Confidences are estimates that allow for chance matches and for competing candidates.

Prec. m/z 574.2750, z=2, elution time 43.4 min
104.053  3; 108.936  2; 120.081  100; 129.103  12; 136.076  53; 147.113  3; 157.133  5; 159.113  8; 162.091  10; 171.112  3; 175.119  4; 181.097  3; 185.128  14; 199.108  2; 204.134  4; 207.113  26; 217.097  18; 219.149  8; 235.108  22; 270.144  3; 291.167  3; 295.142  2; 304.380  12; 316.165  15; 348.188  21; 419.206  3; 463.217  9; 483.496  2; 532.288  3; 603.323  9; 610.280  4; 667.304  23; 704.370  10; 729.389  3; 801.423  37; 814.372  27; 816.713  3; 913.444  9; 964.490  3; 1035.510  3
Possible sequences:
#1 FSVFGFDGSGK, probability 0.99
Mods: none
Monoisotopic mass: 1146.5346 Da
Mass error: +0.8 ppm
Share of listed intensity explained: 59%
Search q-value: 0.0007
Residues the ladder does not order: F1-S2
Peak assignments: Imm-F at 120.08 | y8 at 814.37 | a2 at 207.11 | y7 at 667.30 | b2 at 235.11 | y4 at 348.19 | b2-H2O at 217.10 | b3-H2O at 316.17 | y1-H2O at 129.10 | y5 at 463.22 | y9 at 913.44 | y2 at 204.13 | y6 at 610.28 | y1 at 147.11 | y3 at 291.17

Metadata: Material from Prorocentrum donghaiense was analysed. The sample: material: cells (field phytoplankton); setting: coastal sea, dinoflagellate bloom area; extract: tryptic peptides, high-pH reversed-phase fraction. Proteolysis was carried out with trypsin. The measurements used Q Exactive HF as the mass spectrometer and HCD for fragmentation.